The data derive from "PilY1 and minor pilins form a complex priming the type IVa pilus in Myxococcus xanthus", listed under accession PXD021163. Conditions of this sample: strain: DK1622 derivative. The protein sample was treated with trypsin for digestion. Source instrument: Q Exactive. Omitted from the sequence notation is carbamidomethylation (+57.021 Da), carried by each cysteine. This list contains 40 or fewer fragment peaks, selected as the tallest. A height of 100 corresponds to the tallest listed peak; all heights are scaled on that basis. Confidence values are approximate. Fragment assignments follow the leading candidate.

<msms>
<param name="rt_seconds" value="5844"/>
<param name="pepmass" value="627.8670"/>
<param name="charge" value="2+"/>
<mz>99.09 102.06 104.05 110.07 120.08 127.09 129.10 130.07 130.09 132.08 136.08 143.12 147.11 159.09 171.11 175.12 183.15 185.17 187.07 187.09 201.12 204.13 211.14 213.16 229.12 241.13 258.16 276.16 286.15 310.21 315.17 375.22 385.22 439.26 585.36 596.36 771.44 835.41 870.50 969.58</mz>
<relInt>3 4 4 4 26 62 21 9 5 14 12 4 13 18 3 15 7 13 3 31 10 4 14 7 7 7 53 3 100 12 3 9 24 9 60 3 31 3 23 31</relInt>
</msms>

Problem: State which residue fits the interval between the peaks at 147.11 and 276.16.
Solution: With a residue mass of 129.04, glutamate (E) matches the gap of 129.05.

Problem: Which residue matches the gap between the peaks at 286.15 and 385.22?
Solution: The spacing of 99.07 matches valine (V), whose residue mass is 99.07.

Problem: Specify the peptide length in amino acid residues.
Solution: 10 residues in total.

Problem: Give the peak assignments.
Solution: y1 at 147.11 | y2 at 276.16 | y3 at 375.22 | y5 at 585.36 | y6 at 771.44 | y7 at 870.50 | y8 at 969.58 | b2 at 286.15 | b3 at 385.22 | y1-H2O at 129.10 | y1-NH3 at 130.09 | a2 at 258.16 | PL-CO internal at 183.15 | LV-CO internal at 185.17 | VE-CO internal at 201.12 | PL internal at 211.14 | LV internal at 213.16 | VE internal at 229.12 | PLV internal at 310.21 | PLVE internal at 439.26 | Imm-E at 102.06 | Imm-W at 159.09

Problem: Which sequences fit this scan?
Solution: VWVVWPLVEK (0.99)

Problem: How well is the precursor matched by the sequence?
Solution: Calculation gives m/z 627.8659, hence an error of +1.8 ppm.

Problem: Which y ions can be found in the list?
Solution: y1, y2, y3, y5, y6, y7 and y8.

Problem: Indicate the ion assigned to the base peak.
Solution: The peak at m/z 286.15 is b2: the first 2 residues (VW), charge 1+.